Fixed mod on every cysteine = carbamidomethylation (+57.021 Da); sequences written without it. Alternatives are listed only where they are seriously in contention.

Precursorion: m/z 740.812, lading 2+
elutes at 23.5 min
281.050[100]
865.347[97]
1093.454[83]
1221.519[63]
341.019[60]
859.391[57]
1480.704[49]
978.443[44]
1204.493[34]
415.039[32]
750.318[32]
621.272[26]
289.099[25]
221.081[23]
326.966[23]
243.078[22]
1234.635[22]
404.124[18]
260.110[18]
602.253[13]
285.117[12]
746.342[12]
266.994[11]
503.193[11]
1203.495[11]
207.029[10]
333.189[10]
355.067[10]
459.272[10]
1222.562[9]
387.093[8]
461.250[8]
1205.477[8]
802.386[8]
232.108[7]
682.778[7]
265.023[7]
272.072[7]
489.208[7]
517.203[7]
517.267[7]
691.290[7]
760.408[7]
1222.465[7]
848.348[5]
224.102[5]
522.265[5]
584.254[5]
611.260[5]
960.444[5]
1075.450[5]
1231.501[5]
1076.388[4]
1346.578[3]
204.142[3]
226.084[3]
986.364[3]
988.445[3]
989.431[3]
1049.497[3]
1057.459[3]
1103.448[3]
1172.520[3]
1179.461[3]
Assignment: VCQDIDECQSAR - 99%
Molecular formula: C56H93N19O24S2 | Theoretical neutral mass: 1479.6082 Da | Intensity explained: 46% | Measured neutral mass: 1479.609 Da | Order taken from the database: S10-R12
Peak assignments:
232.108: a2
260.110: b2
289.099: int. CQ
333.189: y3
404.124: int. CQD
461.250: y4
503.193: b4
602.253: y10-H2O++
611.260: y10++
621.272: y5
691.290: y11++
750.318: y6
865.347: y7
978.443: y8
1075.450: y9-H2O
1093.454: y9
1203.495: y10-H2O
1204.493: y10-NH3
1221.519: y10

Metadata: Sample organism: Oncorhynchus mykiss. The sample: material: posterior intestinal mucosa; treatment: mock exposure (sterile tryptic soya broth); time: 3 days post exposure; extract: FASP tryptic digest. The proteins had been digested by trypsin. Instrument = TripleTOF 5600.